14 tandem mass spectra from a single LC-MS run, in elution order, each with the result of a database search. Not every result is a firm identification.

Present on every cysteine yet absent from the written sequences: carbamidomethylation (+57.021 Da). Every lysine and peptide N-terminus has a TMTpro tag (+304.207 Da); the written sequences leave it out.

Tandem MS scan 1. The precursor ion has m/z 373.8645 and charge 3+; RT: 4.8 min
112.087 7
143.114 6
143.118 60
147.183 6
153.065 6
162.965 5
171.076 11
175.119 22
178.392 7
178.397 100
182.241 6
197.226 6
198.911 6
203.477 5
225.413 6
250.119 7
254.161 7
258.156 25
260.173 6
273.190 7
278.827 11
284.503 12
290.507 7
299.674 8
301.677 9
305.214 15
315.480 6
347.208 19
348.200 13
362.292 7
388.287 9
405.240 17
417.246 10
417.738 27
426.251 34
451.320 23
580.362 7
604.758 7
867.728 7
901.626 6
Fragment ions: no ion series assigned
Interpretation: unidentified

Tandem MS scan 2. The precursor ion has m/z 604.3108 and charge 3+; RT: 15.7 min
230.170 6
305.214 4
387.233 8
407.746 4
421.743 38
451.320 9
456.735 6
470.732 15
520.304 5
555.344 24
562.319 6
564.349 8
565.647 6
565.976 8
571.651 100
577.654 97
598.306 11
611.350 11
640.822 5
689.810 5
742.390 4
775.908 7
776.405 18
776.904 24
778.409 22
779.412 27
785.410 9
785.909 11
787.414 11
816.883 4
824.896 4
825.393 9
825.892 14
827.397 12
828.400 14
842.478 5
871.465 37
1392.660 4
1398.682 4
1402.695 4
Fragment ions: no ion series assigned
Interpretation: none found

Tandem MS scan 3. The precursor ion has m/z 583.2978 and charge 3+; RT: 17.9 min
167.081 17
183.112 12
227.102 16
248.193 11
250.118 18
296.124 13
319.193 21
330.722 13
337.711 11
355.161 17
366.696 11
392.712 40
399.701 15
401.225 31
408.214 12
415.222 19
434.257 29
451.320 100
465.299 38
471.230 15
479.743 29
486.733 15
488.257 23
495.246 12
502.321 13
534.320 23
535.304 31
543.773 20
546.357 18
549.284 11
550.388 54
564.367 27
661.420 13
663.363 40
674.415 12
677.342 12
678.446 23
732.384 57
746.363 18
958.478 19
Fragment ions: no ion series assigned
Interpretation: none found

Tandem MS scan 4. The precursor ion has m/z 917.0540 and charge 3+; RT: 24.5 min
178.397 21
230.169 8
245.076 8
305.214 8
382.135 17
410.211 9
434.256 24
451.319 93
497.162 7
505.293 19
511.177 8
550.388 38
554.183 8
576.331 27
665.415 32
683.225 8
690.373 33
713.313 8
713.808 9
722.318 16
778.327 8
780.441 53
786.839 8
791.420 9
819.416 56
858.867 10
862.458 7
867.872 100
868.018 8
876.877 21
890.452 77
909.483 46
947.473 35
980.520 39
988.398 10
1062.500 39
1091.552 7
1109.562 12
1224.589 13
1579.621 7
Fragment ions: no ion series assigned
Interpretation: unknown

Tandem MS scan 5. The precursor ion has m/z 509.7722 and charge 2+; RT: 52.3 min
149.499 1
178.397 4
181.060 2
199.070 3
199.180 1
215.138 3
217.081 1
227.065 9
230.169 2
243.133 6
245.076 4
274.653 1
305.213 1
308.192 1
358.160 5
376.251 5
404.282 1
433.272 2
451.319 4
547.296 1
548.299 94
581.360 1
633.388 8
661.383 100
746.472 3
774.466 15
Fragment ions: no ion series assigned
Interpretation: none found

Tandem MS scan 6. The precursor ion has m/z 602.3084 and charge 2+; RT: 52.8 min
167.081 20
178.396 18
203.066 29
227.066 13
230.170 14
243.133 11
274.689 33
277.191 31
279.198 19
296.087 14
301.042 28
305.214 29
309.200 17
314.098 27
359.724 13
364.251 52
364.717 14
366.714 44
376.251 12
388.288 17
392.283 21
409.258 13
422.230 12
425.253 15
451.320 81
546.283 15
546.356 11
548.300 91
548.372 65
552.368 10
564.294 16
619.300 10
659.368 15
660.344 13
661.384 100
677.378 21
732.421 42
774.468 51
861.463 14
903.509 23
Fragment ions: no ion series assigned
Interpretation: unknown

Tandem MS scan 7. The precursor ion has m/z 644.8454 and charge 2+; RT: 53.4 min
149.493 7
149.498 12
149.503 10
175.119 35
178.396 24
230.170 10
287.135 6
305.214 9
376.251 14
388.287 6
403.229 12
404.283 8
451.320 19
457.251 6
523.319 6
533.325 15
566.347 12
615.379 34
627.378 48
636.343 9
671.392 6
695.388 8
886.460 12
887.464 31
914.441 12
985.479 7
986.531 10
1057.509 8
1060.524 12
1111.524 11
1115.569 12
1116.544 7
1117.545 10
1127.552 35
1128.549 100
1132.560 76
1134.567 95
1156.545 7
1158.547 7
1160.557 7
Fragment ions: y_1 (175.119) | y_3 (403.229) | b_1 (376.251) | b_2 (523.319) | b_5 (886.460) | y_2-NH3 (287.135) | tag ion (305.214)
Interpretation: AFFSEVER (70%)

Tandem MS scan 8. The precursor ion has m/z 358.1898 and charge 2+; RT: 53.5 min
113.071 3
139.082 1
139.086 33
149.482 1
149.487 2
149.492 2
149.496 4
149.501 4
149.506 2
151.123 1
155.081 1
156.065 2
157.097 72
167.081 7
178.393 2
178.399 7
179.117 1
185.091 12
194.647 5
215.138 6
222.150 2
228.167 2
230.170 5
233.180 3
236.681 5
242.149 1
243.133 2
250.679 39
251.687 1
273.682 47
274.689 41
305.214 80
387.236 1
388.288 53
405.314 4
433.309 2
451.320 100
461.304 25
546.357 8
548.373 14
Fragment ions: no ion series assigned
Interpretation: none found

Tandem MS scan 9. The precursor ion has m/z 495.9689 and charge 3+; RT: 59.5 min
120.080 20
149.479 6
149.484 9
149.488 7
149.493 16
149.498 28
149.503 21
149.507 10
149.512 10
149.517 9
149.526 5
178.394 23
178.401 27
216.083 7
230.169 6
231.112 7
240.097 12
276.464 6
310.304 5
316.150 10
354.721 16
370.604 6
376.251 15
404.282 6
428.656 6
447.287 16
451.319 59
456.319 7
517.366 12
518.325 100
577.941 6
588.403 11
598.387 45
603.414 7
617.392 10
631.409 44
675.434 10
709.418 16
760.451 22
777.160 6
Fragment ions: y_1 (451.319) | y_2 (598.387) | b_1 (376.251) | b_2 (447.287) | b_3 (518.325) | b_4 (631.409) | b_5 (760.451) | y_3-NH3 (709.418) | a_4 (603.414) | immonium F (120.080)
Interpretation: AAALEQFK (98%)

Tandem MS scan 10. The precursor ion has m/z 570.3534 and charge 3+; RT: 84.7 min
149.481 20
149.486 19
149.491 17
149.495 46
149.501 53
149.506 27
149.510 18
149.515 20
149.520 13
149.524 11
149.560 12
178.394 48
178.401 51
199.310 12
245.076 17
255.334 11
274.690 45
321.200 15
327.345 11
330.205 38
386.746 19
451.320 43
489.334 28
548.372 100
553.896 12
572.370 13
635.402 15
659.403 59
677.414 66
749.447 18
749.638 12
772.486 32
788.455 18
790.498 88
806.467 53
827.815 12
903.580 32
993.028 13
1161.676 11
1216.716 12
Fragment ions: y_1 (451.320) | y_2 (548.372) | y_2^2 (274.690) | y_3 (635.402) | y_5 (749.447) | y_6 (806.467) | b_2 (489.334) | b_4 (677.414) | b_5 (790.498) | b_6 (903.580) | b_10 (1161.676) | y_6-H2O (788.455) | b_3-H2O (572.370) | b_4-H2O (659.403) | b_5-H2O (772.486)
Interpretation: AITSLLGGGSPK (99%)

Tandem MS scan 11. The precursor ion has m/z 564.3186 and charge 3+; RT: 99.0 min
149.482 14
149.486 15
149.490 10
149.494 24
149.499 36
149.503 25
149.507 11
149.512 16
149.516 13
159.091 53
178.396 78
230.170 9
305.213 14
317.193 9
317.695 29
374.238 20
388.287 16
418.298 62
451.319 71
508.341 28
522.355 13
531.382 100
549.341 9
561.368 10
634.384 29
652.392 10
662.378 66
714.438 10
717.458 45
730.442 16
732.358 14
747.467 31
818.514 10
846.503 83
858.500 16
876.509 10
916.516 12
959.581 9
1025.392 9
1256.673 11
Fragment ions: y_1 (451.319) | y_2 (508.341) | y_4 (732.358) | b_1 (418.298) | b_2 (531.382) | b_3 (717.458) | b_4 (846.503) | b_5 (959.581) | y_4-H3PO4 (634.384) | y_4-H3PO4^2 (317.695) | y_5-H3PO4 (747.467) | y_5-H3PO4^2 (374.238) | y_6-H3PO4 (876.509) | immonium W (159.091) | tag ion (305.213)
Interpretation: LIWEIS[+79.9663]GGK (98%)

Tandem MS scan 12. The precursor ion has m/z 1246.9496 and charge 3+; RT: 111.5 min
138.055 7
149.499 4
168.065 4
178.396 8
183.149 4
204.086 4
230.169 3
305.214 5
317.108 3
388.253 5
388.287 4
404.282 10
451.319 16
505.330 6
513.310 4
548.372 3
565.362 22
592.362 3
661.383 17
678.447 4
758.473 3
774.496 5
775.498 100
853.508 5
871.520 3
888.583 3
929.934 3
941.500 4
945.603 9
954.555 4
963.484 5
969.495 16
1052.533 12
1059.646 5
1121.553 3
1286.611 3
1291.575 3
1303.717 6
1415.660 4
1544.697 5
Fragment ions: no ion series assigned
Interpretation: no confident match

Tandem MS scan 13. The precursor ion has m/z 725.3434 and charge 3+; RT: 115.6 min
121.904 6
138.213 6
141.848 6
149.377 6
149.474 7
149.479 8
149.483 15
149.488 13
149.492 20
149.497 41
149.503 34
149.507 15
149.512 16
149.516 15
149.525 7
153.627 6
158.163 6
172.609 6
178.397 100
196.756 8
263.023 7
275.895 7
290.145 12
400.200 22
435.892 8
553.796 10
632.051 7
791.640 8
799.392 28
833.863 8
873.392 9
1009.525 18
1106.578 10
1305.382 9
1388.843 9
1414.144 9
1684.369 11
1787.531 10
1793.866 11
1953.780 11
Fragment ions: no ion series assigned
Interpretation: no confident match

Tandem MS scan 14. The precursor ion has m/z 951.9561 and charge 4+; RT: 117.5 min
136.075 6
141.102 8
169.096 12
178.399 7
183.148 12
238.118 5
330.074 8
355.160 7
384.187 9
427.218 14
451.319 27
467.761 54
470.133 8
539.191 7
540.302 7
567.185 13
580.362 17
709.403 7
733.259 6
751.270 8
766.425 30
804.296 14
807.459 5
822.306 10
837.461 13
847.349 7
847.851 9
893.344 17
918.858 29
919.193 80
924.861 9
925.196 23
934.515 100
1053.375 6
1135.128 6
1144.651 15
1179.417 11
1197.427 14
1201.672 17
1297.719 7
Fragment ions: no ion series assigned
Interpretation: no peptide assigned

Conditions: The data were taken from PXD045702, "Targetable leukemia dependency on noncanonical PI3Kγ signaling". Biological source: Homo sapiens. The study examines the dependency of acute leukemia cells on noncanonical PI3Kγ signaling, including PAK1 as a substrate, and the effects of the PI3Kγ inhibitor eganelisib. These runs are two injections of one TMTpro-18plex multiplexed phosphopeptide-enriched sample, so the conditions are mixed within each run. Urea lysis, reduction/alkylation, LysC/trypsin digestion, TMTpro-18plex labelling, Fe-NTA phosphopeptide enrichment (mini-phos), StageTip desalting; nanoLC on Accucore C18 column, Orbitrap Fusion Lumos with FAIMSpro, high-resolution MS2. Recorded for this sample: extract: phosphopeptide enrichment (Fe-NTA). The digest was prepared with trypsin. The spectra come from Orbitrap Fusion Lumos, and fragmentation was by HCD.